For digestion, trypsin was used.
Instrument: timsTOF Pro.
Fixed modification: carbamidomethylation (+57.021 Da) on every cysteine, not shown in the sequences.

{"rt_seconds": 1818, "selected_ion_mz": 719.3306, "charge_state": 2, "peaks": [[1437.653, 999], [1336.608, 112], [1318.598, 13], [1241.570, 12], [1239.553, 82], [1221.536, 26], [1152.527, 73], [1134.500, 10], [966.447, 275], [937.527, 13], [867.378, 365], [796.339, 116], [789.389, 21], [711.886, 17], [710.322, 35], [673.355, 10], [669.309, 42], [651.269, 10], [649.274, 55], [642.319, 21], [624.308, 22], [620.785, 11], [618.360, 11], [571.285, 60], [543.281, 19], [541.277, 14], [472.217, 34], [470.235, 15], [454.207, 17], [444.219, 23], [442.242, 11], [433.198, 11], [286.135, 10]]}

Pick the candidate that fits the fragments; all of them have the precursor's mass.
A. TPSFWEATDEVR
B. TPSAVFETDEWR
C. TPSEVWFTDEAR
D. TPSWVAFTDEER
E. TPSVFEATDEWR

Candidate D.

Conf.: 99%
Annotation: b3 (286.135), y3 (433.198), a4 (444.219), b4-H2O (454.207), int. PSWV (470.235), b4 (472.217), int. PSWVA (541.277), b5 (571.285), b6-H2O (624.308), b6 (642.319), y5 (649.274), parent-H2O 2+ (710.322), b7 (789.389), y6 (796.339), y7 (867.378), y8 (966.447), b10 (1134.500), y9 (1152.527), y10-H2O (1221.536), y10 (1239.553), y11-H2O (1318.598), y11 (1336.608), parent (1437.653)